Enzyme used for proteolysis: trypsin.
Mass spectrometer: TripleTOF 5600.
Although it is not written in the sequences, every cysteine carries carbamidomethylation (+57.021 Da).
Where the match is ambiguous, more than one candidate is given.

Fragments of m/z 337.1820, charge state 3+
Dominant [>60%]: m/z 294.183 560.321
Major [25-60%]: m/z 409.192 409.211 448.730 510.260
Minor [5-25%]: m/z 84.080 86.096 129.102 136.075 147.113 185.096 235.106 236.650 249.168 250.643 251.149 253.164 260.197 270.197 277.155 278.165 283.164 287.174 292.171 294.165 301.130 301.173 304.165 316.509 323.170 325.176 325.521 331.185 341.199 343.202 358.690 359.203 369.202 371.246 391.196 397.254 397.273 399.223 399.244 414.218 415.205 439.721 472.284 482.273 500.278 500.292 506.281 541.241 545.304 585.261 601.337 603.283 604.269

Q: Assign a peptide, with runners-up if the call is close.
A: IRETTDFK (prob. 0.99)

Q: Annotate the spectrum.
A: y1 (147.113), y2 (294.183), y3 (409.211), y4 (510.260), y7^2 (448.730), b2 (270.197), b3 (399.244), b4 (500.278), b4^2 (250.643), b5 (601.337), b5^2 (301.173), b6^2 (358.690), y1-H2O (129.102), y2-NH3 (277.155), y3-H2O (391.196), y7-H2O^2 (439.721), b2-NH3 (253.164), b4-H2O (482.273), b5-H2O^2 (292.171), a3 (371.246), precursor-H2O^3 (331.185), K-NH3 immonium (84.080), L/I immonium (86.096)

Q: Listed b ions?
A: b2, b3, b4, b5 and b6.

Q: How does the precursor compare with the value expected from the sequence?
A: By calculation the m/z is 337.1819, which means an error of +0.2 ppm.